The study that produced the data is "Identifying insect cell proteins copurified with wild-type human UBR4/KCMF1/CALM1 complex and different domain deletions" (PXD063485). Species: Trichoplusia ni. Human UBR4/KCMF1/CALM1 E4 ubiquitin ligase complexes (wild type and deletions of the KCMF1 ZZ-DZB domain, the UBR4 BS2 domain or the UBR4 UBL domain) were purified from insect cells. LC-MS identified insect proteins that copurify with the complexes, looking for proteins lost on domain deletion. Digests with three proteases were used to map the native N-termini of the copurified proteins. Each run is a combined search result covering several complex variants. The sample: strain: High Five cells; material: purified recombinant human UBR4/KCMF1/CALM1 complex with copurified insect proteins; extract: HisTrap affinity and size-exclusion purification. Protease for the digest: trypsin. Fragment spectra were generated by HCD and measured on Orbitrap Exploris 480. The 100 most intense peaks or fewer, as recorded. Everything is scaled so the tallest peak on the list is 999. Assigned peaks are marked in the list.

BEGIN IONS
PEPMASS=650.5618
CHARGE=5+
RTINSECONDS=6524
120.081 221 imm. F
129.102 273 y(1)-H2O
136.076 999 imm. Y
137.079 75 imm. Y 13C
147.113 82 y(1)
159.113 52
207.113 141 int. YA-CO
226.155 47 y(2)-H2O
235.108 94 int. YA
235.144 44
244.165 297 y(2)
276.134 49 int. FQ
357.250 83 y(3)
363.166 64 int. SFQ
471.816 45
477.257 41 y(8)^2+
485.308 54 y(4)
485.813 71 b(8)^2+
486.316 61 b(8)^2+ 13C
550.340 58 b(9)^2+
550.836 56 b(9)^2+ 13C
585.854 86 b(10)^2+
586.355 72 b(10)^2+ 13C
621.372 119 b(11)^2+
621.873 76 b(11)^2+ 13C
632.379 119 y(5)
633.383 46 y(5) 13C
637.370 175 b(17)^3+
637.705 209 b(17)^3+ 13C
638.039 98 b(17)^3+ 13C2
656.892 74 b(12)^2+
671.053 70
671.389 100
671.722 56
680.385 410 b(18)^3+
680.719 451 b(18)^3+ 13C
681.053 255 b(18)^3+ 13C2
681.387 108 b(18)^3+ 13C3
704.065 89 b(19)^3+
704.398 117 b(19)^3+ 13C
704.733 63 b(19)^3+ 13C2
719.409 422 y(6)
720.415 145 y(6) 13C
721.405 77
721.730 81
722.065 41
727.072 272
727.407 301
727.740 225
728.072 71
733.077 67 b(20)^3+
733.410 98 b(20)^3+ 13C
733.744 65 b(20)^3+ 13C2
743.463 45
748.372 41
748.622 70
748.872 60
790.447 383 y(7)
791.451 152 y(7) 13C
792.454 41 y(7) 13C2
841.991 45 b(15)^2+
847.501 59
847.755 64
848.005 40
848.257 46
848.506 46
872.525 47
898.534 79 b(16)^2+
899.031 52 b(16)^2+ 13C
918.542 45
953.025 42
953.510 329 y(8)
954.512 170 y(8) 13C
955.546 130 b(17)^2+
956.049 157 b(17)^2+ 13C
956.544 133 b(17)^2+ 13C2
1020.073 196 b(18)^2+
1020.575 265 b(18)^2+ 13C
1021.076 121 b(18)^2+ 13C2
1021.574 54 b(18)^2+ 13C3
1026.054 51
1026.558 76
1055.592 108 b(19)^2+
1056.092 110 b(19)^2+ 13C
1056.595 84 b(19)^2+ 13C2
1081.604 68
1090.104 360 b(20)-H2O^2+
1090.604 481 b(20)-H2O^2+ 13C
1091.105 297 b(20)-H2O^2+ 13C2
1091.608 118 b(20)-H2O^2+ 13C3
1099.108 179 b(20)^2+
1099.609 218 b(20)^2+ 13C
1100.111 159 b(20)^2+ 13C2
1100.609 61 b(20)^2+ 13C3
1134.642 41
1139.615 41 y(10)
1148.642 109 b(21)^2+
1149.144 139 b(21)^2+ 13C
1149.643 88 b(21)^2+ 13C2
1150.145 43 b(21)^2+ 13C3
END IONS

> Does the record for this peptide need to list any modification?
None to report.

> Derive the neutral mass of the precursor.
First m/z − 1.00728, then × 5: 3247.773 Da.

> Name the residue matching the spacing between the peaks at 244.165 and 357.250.
The gap is 113.085, which matches leucine or isoleucine (L/I), residue mass 113.084.

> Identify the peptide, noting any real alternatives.
KFVIRNIVEAAAVRDINEASVYASFQLPK
Probability: 0.99